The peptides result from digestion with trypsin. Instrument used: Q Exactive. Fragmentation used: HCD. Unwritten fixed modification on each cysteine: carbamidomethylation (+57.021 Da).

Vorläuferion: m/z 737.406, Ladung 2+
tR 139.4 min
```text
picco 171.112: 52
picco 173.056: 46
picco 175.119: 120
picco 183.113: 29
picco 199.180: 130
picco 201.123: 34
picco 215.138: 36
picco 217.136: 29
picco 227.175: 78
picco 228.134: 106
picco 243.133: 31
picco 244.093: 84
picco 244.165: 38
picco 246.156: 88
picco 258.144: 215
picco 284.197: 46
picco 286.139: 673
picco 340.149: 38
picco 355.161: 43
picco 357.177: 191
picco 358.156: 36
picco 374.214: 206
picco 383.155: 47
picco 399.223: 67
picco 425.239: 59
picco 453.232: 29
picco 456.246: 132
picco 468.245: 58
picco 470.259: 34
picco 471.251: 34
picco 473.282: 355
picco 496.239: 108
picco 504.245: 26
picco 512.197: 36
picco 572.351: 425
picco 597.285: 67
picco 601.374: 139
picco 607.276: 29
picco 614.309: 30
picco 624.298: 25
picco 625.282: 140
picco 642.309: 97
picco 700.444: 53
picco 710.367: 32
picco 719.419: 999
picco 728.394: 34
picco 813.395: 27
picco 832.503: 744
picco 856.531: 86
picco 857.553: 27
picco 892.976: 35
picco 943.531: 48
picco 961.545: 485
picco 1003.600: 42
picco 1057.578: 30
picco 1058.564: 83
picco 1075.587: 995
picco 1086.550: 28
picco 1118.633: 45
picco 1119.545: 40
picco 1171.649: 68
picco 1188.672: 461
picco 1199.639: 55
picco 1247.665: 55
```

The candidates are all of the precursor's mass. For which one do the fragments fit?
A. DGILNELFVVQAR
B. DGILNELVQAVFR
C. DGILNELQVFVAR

A fits best. Matches among the b and y ions: 14 for A, 10 for B and 11 for C.

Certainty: high, 99%
Peaks accounted for:
  171.11 int. GI
  173.06 b2
  175.12 y1
  199.18 int. IL-CO
  215.14 int. EL-CO
  227.18 int. IL
  228.13 int. LN
  243.13 int. EL
  244.09 int. NE
  246.16 y2
  258.14 a3
  284.20 int. GIL
  286.14 b3
  357.18 int. LNE
  374.21 y3
  399.22 b4
  470.26 int. ILNE
  473.28 y4
  496.24 b5-NH3
  504.25 int. NELF
  572.35 y5
  614.31 a6
  624.30 b6-H2O
  625.28 b6-NH3
  642.31 b6
  719.42 y6
  728.39 precursor-H2O^2
  832.50 y7
  943.53 y8-H2O
  961.55 y8
  1057.58 y9-H2O
  1058.56 y9-NH3
  1075.59 y9
  1171.65 y10-NH3
  1188.67 y10